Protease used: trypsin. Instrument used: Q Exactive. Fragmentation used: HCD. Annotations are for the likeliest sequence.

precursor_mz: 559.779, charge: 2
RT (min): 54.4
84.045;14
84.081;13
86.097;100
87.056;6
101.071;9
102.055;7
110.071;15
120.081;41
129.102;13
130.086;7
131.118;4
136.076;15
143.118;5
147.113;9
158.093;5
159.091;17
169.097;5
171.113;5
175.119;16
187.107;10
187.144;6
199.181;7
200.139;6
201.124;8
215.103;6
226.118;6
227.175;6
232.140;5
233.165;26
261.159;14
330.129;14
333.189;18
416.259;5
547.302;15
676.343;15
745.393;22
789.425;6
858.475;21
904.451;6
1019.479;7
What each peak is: none
Match: unassigned
Precursor neutral mass: 1117.543 Da